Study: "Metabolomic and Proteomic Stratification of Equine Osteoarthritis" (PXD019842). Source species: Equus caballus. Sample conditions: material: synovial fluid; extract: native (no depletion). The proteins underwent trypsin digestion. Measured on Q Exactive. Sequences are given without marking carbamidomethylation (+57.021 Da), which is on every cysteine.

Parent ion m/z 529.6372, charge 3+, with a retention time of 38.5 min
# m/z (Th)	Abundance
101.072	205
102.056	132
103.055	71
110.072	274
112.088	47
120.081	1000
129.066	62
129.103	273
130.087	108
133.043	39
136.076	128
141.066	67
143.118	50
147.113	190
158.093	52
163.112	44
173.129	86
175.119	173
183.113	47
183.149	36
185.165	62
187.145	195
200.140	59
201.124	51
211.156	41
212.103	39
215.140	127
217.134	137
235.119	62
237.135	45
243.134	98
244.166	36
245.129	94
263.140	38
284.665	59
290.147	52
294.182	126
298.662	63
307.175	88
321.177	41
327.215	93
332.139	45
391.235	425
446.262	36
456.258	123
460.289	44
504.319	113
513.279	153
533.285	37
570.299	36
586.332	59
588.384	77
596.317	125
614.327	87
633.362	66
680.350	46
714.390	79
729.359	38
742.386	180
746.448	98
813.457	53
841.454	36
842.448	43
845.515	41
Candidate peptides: {"RVAEGTQVIELPFK": "99%"}
PTMs: none
Calculated monoisotopic mass: 1585.8828 Da
Mass error: +4.4 ppm
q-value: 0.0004
Interpreted peaks: 101.072 (immonium Q); 102.056 (immonium E); 112.088 (immonium R-NH3); 120.081 (immonium F); 129.103 (y1-H2O); 130.087 (y1-NH3); 147.113 (y1); 215.140 (internal-IE-CO); 217.134 (internal-PF-CO); 243.134 (internal-IE); 245.129 (internal-PF); 294.182 (y2); 298.662 (b6-H2O^2); 327.215 (b3); 391.235 (y3); 456.258 (b4); 504.319 (y4); 513.279 (b5); 533.285 (b10-H2O^2); 586.332 (a6); 596.317 (b6-H2O); 614.327 (b6); 633.362 (y5); 714.390 (a7); 742.386 (b7); 746.448 (y6); 813.457 (a8); 841.454 (b8); 845.515 (y7)